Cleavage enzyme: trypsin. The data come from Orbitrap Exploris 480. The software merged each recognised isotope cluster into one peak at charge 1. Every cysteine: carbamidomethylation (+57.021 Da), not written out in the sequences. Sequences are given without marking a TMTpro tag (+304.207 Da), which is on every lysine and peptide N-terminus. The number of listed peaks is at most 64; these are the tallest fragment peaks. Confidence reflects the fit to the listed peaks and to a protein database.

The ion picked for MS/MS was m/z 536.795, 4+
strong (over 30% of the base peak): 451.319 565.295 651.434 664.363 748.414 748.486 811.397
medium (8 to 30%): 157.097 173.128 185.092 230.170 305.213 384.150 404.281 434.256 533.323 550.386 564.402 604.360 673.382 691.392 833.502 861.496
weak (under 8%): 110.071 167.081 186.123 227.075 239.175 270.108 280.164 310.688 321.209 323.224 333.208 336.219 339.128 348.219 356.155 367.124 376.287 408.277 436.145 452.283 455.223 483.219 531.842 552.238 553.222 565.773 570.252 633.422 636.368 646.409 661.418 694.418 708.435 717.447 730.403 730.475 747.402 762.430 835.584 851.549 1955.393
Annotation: 451.319 [y1], 550.386 [y2], 651.434 [y3], 851.549 [y5], 434.256 [b1], 565.295 [b2], 664.363 [b3], 811.397 [b4], 633.422 [y3-H2O], 747.402 [b4-CH4SO], 636.368 [a3], 270.108 [int PGD], 384.150 [int PGDN], 483.219 [int PGDNV], 570.252 [int PGDNVS], 305.213 [intact tag]
Assignment: EMVM(+15.99)PGDNVSITVK 99%
PTMs: oxidation on M4
Elemental formula: C80[13C]14H160N18[15N]4O29S2
Monoisotopic mass: 2143.1514 Da
Explained intensity: 45%
Cleavages seen: 8 of 13
Order not fixed by the main ion series: P5-V9, S10-I11